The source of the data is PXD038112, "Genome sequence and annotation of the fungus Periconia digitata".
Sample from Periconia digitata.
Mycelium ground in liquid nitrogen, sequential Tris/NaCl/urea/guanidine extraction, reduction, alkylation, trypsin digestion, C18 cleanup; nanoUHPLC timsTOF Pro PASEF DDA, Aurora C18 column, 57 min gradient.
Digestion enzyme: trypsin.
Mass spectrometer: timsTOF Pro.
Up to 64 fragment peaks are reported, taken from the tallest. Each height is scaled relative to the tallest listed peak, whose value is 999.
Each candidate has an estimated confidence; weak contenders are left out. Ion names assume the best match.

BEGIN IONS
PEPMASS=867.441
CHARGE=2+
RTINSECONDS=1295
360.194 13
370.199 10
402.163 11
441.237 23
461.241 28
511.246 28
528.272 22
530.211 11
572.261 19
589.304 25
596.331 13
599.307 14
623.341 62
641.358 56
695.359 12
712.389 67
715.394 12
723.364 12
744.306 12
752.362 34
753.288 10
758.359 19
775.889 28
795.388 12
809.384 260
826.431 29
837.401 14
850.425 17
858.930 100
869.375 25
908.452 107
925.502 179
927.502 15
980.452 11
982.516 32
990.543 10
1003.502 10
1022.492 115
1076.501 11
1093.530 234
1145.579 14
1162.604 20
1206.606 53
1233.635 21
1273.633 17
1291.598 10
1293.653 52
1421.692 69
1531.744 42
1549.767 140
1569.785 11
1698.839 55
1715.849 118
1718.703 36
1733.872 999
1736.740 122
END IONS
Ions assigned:
360.19	y3
441.24	b4
461.24	y4
511.25	b5-NH3
528.27	b5
589.30	y5
623.34	b6-H2O
641.36	b6
695.36	b7-NH3
712.39	b7
752.36	y6
809.38	y7
826.43	b8
858.93	prec-NH3 2+
908.45	y8
925.50	b9
982.52	b10
1022.49	y9
1076.50	y10-NH3
1093.53	y10
1145.58	b11
1206.61	y11
1273.63	b12
1293.65	y12
1421.69	y13
1531.74	y14-H2O
1549.77	y14
1733.87	prec
Possible identities:
  ALQQSIANVGYQTGQR: 99%
Calculated monoisotopic mass: 1732.8856 Da; Intensity explained: 81%; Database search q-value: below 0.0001; Precursor neutral mass: 1732.867 Da